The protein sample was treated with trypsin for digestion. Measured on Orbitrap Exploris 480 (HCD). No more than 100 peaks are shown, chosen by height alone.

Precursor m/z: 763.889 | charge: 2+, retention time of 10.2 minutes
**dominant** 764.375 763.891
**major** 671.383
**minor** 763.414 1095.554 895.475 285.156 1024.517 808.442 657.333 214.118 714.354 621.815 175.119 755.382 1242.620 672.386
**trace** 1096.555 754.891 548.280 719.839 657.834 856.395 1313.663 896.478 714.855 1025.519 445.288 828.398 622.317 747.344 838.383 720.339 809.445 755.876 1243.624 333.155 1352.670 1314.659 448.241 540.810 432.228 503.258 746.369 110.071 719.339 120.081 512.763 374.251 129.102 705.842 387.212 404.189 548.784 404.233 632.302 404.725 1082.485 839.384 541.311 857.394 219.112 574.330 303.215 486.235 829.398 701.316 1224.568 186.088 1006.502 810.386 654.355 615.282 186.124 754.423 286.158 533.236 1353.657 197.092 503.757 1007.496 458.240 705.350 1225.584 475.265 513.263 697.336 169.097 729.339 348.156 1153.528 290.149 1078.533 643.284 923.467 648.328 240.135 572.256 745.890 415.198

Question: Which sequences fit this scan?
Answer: VNAFAESHPEAAKR (confidence 99%)

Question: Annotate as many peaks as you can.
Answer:
H immonium: 110.07
F immonium: 120.08
y1: 175.12
int(NA): 186.09
a2: 186.12
b2-NH3: 197.09
b2: 214.12
int(AF): 219.11
b3: 285.16
b3+i: 286.16
int(AFA): 290.15
y2: 303.22
int(NAF): 333.16
int(FAE): 348.16
y3: 374.25
y7^2: 404.73
b4-NH3: 415.20
b4: 432.23
y4: 445.29
y8^2: 448.24
a5: 475.27
b5-NH3: 486.24
b5: 503.26
y9^2: 512.76
y9^2+i: 513.26
b10-NH3^2: 533.24
y10^2: 548.28
y10^2+i: 548.78
y5: 574.33
b6-NH3: 615.28
y11^2: 621.82
y11^2+i: 622.32
b6: 632.30
y12-H2O^2: 648.33
y6-NH3: 654.36
y12^2: 657.33
y12^2+i: 657.83
y6: 671.38
y6+i: 672.39
y13-H2O^2: 705.35
y13-NH3^2: 705.84
y13^2: 714.35
y13^2+i: 714.86
b7: 719.34
prec-H2O^2: 754.89
prec-NH3^2: 755.38
prec-NH3^2+i: 755.88
prec^2: 763.89
y7: 808.44
y7+i: 809.45
a8: 828.40
a8+i: 829.40
b8-H2O: 838.38
b8-H2O+i: 839.38
b8: 856.40
b8+i: 857.39
y8: 895.48
y8+i: 896.48
y9-H2O: 1006.50
y9: 1024.52
y9+i: 1025.52
y10-NH3: 1078.53
b10: 1082.49
y10: 1095.55
y10+i: 1096.56
b11: 1153.53
b12: 1224.57
y11: 1242.62
y11+i: 1243.62
y12: 1313.66
y12+i: 1314.66
b13: 1352.67

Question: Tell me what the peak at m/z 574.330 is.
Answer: Peak at m/z 574.330, assigned y5: the last 5 residues (EAAKR), charge 1+.

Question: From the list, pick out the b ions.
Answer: b2, b3, b4, b5, b6, b7, b8, b10, b11, b12 and b13.

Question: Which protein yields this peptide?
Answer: LL-diaminopimelate aminotransferase (Amuc_1185, B2URC5), residues 142 to 155.

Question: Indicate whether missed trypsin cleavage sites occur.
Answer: Yes, 1; the enzyme did not cut after K13.